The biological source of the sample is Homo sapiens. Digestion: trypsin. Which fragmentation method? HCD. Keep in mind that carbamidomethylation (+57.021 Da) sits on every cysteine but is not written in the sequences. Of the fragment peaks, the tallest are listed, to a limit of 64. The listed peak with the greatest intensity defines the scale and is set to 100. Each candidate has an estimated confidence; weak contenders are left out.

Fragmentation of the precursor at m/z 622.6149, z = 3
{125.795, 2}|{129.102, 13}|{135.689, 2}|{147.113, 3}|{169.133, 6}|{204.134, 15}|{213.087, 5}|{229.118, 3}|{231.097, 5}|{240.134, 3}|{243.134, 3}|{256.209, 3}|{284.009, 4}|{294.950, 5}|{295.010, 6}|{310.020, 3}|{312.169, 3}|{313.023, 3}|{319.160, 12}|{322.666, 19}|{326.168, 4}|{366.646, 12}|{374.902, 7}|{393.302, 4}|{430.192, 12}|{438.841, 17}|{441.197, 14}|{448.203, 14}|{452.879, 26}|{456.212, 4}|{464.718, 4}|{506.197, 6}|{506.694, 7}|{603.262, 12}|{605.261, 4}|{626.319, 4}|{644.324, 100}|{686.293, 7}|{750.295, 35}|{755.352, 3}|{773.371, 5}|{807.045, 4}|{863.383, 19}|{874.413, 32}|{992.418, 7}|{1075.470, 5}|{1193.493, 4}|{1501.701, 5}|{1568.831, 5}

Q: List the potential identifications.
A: KEDTEM(+15.99)LETEPVEDGK (confident)

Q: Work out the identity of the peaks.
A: 129.102 is y1-H2O+, 147.113 is y1+, 204.134 is y2+, 213.087 is internal TE-H2O, 229.118 is internal VE, 231.097 is internal TE, 240.134 is b2-H2O+, 243.134 is internal LE, 319.160 is y3+, 322.666 is y6++, 326.168 is internal EPV, 366.646 is b6-H2O++, 430.192 is y4-H2O+, 441.197 is internal PVED, 448.203 is y4+, 456.212 is b4-H2O+, 603.262 is b5+, 626.319 is y6-H2O+, 644.324 is y6+, 750.295 is b6+, 755.352 is y7-H2O+, 773.371 is y7+, 863.383 is b7+, 874.413 is y8+, 992.418 is b8+, 1075.470 is b9-H2O+

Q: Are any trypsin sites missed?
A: Missed cleavage count: 1; located after K1.

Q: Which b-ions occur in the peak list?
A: b5, b6, b7 and b8.

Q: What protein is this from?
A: Mitogen-activated protein kinase 6 (MAPK6, Q16659), residues 636 to 651.